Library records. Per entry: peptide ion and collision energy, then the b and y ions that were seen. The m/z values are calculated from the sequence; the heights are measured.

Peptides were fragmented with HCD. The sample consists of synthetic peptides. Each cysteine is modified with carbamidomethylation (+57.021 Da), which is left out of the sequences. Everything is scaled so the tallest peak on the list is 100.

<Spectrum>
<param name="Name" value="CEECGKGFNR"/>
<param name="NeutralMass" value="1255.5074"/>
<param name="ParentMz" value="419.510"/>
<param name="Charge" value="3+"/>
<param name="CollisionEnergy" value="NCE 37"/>
<mz>175.1190 289.1619 290.0805 311.1770 339.6877 419.1231 419.7031 436.2303 493.2518 621.3467 678.3682 838.3988</mz>
<ab>43 10 7 4 3 4 22 13 100 14 36 11</ab>
<assignment>"y1" "y2" "b2" "y5++" "y6++" "b3" "y7++" "y3" "y4" "y5" "y6" "y7"</assignment>
</Spectrum>

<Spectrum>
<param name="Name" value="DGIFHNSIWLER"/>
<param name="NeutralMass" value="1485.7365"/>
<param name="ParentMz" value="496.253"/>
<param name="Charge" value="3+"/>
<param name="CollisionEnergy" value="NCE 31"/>
<mz>173.0557 175.1190 286.1397 302.1661 304.1616 386.1747 417.2456 527.7751 570.2671 601.3093 603.3250 657.8513 684.3100 686.3621 716.4090 771.3420 803.4410 884.4261 917.4839 1054.5428</mz>
<ab>4 13 4 5 10 4 36 13 5 13 100 3 5 10 6 27 6 7 12 2</ab>
<assignment>"b2" "y1" "b3" "y4++" "y2" "b7++" "y3" "y8++" "b5" "y9++" "y4" "y10++" "b6" "y11++" "y5" "b7" "y6" "b8" "y7" "y8"</assignment>
</Spectrum>

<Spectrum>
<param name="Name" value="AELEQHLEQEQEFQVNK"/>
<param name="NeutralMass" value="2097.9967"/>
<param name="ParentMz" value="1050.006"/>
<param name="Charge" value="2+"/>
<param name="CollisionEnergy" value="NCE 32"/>
<mz>147.1128 201.0870 261.1557 314.1711 360.2242 443.2137 488.2827 539.7618 571.2722 604.2831 635.3511 668.3124 708.3311 732.8337 764.3937 764.8732 806.3679 821.4152 828.9025 870.3972 892.4523 893.4238 949.9658 950.4578 1014.4871 1021.4949 1078.5164 1149.5535 1207.5590 1278.5961 1335.6176 1391.6802 1464.6602 1528.7390 1611.7285 1656.7976 1739.7871 1838.8556</mz>
<ab>17 42 100 24 56 17 31 3 11 8 33 16 53 31 12 22 6 53 4 3 12 11 11 61 5 14 27 15 30 36 16 28 29 20 14 2 13 6</ab>
<assignment>"y1" "b2" "y2" "b3" "y3" "b4" "y4" "b9++" "b5" "b10++" "y5" "b11++" "b6" "b12++" "y6" "y12++" "b13++" "b7" "y13++" "b14++" "y7" "y14++" "y15++" "b8" "y16++" "y8" "b9" "y9" "b10" "y10" "b11" "y11" "b12" "y12" "b13" "y13" "b14" "b15"</assignment>
</Spectrum>

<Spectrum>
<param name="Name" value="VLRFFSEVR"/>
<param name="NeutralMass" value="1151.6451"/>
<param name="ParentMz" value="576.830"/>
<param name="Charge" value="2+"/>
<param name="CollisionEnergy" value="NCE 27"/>
<mz>175.1190 213.1598 274.1874 369.2609 470.7536 490.2620 527.2957 637.3304 663.3977 750.4297 784.3988 879.4723 978.5407</mz>
<ab>19 4 100 6 2 3 1 5 2 3 11 79 12</ab>
<assignment>"y1" "b2" "y2" "b3" "y7++" "y4" "y8++" "y5" "b5" "b6" "y6" "b7" "b8"</assignment>
</Spectrum>